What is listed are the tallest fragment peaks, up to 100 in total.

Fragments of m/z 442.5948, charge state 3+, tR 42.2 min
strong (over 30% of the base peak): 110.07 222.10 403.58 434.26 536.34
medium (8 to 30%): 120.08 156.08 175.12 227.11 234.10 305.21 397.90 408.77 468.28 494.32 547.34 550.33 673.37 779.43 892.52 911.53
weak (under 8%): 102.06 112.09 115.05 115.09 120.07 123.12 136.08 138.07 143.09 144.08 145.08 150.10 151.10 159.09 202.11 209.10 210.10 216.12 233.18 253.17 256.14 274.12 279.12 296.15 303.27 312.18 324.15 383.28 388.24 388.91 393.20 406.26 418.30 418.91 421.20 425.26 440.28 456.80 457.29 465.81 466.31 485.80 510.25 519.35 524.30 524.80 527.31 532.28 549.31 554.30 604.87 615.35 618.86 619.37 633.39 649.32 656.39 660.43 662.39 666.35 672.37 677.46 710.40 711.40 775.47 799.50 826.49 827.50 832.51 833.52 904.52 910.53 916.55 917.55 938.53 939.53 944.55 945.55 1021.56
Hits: {"[+304.2071]-EILRPWHA": "99%"}
Modifications: a TMTpro tag on the N-terminus
Molecular formula: C56[13C]7H97N15[15N]2O14
Precursor error: +3.7 ppm
Intensity explained: 40%
Backbone bonds with an ion: 7 of 7
Protein: Metastasis-associated protein MTA1 (MTA1, Q13330)
Protein positions: 488-495
Species: Homo sapiens
Specificity: one end was not made by the enzyme
Peaks accounted for:
110.07 → immonium H
434.26 → b1
227.11 → y2
547.34 → b2
550.33 → b6^2
408.77 → b4^2
892.52 → y7
305.21 → tag ion
779.43 → y6
209.10 → y2-H2O
102.06 → immonium E
510.25 → y4
406.26 → a1
112.09 → immonium R-NH3
666.35 → y5
457.29 → b5^2
519.35 → a2
649.32 → y5-NH3
660.43 → b3
799.50 → b4-NH3
159.09 → immonium W
619.37 → b7^2 M+1
383.28 → internal-ILR
421.20 → internal-PWH
618.86 → b7^2

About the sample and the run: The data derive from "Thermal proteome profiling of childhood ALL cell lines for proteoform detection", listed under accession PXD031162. The sample comes from Homo sapiens. The digestion used trypsin. Which instrument and fragmentation? Q Exactive HF and HCD.